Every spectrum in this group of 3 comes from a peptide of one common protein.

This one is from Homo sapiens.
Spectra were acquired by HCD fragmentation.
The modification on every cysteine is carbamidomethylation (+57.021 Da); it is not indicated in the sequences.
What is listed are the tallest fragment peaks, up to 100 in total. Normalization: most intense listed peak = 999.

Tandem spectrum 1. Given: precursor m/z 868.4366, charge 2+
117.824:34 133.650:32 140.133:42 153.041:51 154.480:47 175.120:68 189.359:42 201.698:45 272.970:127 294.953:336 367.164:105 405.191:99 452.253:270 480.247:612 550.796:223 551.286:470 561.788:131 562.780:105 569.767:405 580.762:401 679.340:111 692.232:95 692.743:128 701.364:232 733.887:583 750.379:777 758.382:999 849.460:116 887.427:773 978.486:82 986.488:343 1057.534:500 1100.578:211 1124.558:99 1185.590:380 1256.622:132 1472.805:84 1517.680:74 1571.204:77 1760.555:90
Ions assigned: 175.12 is y1, 701.36 is y6, 758.38 is y7, 887.43 is y8, 986.49 is y9, 1057.53 is y10, 1185.59 is y11, 1256.62 is y12, 733.89 is y14++, 367.16 is b4, 480.25 is b5, 551.29 is b6, 679.34 is b7, 750.38 is b8, 849.46 is b9, 978.49 is b10, 452.25 is a5
Leading candidate: [-17.0265]-QGTPLAQAVEGPSENVR - 0.99

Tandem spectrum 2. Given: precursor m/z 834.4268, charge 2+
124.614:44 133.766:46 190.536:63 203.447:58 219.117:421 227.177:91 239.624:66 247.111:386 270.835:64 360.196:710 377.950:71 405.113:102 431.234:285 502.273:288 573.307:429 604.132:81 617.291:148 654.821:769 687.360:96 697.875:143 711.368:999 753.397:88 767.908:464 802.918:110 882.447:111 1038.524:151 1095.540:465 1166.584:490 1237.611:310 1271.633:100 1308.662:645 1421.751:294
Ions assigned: 753.40 is y6, 882.45 is y7, 1038.52 is y9, 1095.54 is y10, 1166.58 is y11, 1237.61 is y12, 1421.75 is y14, 247.11 is b2, 360.20 is b3, 431.23 is b4, 502.27 is b5, 573.31 is b6, 687.36 is b8, 1308.66 is b13, 654.82 is b13++, 711.37 is b14++, 767.91 is b15++, 219.12 is a2, 227.18 is int(LL)
Leading candidate: M[+15.9949]VLAAAGGVEHQQLLD - 0.99

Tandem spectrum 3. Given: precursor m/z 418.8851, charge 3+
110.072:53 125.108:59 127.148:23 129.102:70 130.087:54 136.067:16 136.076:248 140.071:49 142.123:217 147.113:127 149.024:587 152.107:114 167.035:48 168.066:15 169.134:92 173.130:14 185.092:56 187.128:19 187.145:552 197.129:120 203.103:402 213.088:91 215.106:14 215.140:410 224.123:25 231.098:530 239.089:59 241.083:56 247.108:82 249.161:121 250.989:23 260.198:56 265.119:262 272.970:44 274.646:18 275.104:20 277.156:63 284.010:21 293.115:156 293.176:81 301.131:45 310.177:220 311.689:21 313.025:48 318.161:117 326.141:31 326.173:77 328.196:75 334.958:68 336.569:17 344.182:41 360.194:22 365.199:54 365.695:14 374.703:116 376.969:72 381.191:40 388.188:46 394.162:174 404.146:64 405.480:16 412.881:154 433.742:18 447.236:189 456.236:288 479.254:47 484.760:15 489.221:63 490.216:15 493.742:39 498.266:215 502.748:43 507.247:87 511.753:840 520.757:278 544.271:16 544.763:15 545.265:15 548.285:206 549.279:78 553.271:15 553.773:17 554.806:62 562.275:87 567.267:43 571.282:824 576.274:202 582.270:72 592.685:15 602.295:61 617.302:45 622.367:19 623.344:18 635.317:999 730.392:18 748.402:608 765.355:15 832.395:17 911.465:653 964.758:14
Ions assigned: 147.11 is y1, 310.18 is y2, 447.24 is y3, 224.12 is y3++, 548.29 is y4, 274.65 is y4++, 635.32 is y5, 318.16 is y5++, 748.40 is y6, 374.70 is y6++, 911.47 is y7, 456.24 is y7++, 520.76 is y8++, 571.28 is y9++, 381.19 is y9+++, 215.14 is b2, 344.18 is b3, 507.25 is b4, 129.10 is y1-H2O, 130.09 is y1-NH3, 617.30 is y5-H2O, 730.39 is y6-H2O, 365.70 is y6-H2O++, 511.75 is y8-H2O++, 562.28 is y9-H2O++, 197.13 is b2-H2O, 326.17 is b3-H2O, 187.15 is a2, 479.25 is a4, 412.88 is precursor-H2O+++, 203.10 is int(TE-CO), 213.09 is int(TE-H2O), 231.10 is int(TE), 249.16 is int(YL-CO), 265.12 is int(EY-CO), 275.10 is int(EY-H2O), 277.16 is int(YL), 293.12 is int(EY), 301.13 is int(HY), 394.16 is int(TEY), 110.07 is imm H, 136.08 is imm Y
Leading candidate: LTEYLSTHYK - 0.99

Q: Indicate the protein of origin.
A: Cytochrome b-c1 complex subunit 1, mitochondrial (UQCRC1, P31930).

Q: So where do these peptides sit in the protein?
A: QGTPLAQAVEGPSENVR (193-209), LTEYLSTHYK (216-225), MVLAAAGGVEHQQLLD (229-244).

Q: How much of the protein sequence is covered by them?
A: Covered: 43 of 480 residues = 9%.